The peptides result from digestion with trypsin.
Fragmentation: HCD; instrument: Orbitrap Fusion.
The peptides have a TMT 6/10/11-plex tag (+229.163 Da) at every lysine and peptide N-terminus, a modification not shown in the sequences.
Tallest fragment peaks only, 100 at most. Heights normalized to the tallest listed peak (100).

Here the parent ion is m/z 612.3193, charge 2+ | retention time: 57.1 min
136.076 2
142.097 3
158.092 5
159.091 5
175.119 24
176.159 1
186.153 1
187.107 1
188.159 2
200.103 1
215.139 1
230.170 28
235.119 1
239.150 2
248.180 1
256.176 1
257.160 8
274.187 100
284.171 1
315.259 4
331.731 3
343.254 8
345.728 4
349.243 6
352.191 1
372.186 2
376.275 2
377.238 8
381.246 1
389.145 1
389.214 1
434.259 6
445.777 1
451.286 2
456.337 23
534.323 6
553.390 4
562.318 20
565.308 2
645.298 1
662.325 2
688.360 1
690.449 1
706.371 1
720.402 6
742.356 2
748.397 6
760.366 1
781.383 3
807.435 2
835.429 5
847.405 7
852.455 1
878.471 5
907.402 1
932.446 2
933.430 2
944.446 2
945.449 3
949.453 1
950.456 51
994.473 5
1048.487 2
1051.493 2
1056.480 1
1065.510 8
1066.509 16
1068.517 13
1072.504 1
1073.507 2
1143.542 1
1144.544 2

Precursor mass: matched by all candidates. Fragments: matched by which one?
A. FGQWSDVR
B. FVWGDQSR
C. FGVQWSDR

A
Matched ions (b and y): 11 for A, 3 for B and 4 for C.

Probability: 0.99
Fragment matches: 158.092 [y1-NH3], 159.091 [W immonium], 175.119 [y1], 230.170 [intact tag], 256.176 [y2-H2O], 257.160 [y2-NH3], 274.187 [y2], 349.243 [a1], 372.186 [y3-NH3], 377.238 [b1], 389.145 [int WSD], 389.214 [y3], 434.259 [b2], 534.323 [a3], 562.318 [b3], 645.298 [y5-NH3], 662.325 [y5], 720.402 [a4], 748.397 [b4], 807.435 [a5], 835.429 [b5], 847.405 [y7], 932.446 [b6-H2O], 933.430 [b6-NH3], 950.456 [b6]